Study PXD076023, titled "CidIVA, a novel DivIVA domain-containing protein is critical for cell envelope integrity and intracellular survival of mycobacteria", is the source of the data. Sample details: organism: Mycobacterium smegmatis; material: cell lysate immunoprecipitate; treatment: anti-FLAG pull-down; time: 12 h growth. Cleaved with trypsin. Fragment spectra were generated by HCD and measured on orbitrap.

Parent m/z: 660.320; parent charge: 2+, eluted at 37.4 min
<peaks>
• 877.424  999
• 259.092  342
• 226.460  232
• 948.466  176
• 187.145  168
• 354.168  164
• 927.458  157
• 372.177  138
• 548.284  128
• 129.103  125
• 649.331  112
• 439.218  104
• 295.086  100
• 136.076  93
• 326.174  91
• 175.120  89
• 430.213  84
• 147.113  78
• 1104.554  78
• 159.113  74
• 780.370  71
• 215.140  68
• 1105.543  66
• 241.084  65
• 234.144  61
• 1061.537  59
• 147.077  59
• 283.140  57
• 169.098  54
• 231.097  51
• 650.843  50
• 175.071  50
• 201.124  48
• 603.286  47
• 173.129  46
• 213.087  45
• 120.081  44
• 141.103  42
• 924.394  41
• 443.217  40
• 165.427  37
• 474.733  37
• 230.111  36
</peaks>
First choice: EELAPMTPFER
How sure: very high, 99%
Also possible: none in contention
Mods: none
Elemental formula: C58H90N14O19S
Intensity explained: 59%
Cleavages seen: 7 of 10
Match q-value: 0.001
Neutral mass: 1318.625 Da
Identified fragments: 120.081 immonium F | 141.103 internal AP-CO | 169.098 internal AP | 175.120 y1 | 231.097 a2 | 241.084 b2-H2O | 259.092 b2 | 354.168 b3-H2O | 372.177 b3 | 430.213 y7-H2O^2 | 439.218 y7^2 | 443.217 b4 | 474.733 y8^2 | 548.284 y4 | 649.331 y5 | 780.370 y6 | 877.424 y7 | 948.466 y8 | 1061.537 y9